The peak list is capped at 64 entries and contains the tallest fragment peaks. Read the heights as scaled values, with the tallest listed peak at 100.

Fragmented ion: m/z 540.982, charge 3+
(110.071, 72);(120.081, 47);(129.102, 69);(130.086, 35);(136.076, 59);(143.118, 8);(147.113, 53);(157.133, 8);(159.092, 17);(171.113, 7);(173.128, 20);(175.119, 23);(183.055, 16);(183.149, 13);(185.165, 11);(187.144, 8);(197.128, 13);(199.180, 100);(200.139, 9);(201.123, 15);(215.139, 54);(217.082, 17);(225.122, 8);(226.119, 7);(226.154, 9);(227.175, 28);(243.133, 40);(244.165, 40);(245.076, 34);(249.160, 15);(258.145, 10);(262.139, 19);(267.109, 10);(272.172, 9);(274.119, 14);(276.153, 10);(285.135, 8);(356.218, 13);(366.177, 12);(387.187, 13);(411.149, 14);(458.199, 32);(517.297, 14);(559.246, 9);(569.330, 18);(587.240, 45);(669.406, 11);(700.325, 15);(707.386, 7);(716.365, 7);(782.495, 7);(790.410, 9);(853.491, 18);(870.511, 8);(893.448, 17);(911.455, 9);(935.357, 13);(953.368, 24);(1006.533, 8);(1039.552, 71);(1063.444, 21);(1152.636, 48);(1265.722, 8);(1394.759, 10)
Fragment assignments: 147.113 -> y_1 +K; 262.139 -> y_2 +D; 569.330 -> y_5 +PPL; 853.491 -> y_7 +QR; 1039.552 -> y_9 +GE; 1152.636 -> y_10 +L; 1265.722 -> y_11 +L; 1394.759 -> y_12 +E; 227.175 -> b_2 +LI; 356.218 -> b_3 +E; 129.102 -> y_1-H2O; 130.086 -> y_1-NH3; 199.180 -> a_2
Possible sequences:
1. LIELLGEQRPPLDK	99%
Calculated mass: 1619.9247 Da
Intensity explained: 35%
Backbone bonds with an ion: 8 of 13
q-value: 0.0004
Residues the ladder does not order: G6-E7, Q8-R9, P10-L12

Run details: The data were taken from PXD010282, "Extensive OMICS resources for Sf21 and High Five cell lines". The study covers Spodoptera frugiperda and Trichoplusia ni. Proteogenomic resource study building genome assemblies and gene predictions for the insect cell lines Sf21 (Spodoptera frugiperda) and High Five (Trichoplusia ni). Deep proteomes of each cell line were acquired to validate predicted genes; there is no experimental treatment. Sample conditions: strain: Sf21; material: cells; extract: tryptic peptides, high pH reversed-phase prefractionated; method: MaxQuant Andromeda peak list, HCD FTMS. Cleavage enzyme: trypsin. Fragments with a clear isotope pattern were recalculated as singly charged ions.